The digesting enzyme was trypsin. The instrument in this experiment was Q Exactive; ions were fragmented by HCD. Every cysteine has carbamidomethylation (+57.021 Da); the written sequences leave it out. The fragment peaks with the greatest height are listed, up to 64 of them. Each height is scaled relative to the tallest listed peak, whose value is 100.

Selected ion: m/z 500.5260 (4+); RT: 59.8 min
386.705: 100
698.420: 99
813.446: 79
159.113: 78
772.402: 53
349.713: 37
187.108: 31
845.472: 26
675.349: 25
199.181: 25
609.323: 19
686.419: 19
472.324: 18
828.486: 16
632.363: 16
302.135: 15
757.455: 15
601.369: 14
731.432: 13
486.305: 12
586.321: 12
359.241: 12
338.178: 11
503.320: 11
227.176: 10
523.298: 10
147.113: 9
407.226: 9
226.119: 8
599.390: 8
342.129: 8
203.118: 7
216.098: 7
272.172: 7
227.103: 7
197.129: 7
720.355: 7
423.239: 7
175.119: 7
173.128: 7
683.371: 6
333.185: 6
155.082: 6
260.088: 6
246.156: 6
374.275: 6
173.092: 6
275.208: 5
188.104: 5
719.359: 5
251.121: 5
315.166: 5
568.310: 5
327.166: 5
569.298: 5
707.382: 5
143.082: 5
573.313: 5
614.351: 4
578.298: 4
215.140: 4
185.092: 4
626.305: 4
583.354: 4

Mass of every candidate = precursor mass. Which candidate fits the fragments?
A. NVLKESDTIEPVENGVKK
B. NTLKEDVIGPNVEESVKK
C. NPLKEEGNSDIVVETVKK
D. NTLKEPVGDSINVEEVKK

D, i.e. NTLKEPVGDSINVEEVKK. Compare the matched b and y ions: 3 for A, 6 for B, 4 for C and 14 for D.

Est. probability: 0.99
Annotation: 147.11 (y1), 188.10 (a2), 216.10 (b2), 260.09 (internal-GDS), 275.21 (y2), 333.19 (b6-H2O^2), 374.28 (y3), 423.24 (y7^2), 503.32 (y4), 523.30 (y9^2), 568.31 (b5-H2O), 569.30 (b5-NH3), 586.32 (b5), 609.32 (y11^2), 614.35 (y5-H2O), 632.36 (y5), 683.37 (b6), 707.38 (y13^2), 731.43 (y6), 845.47 (y7)
Probably mixed in: ATAASLTIPR [z=2] - 173.09 (b2), 175.12 (y1), 272.17 (y2), 315.17 (b4), 486.31 (y4), 599.39 (y5), 686.42 (y6), 757.46 (y7)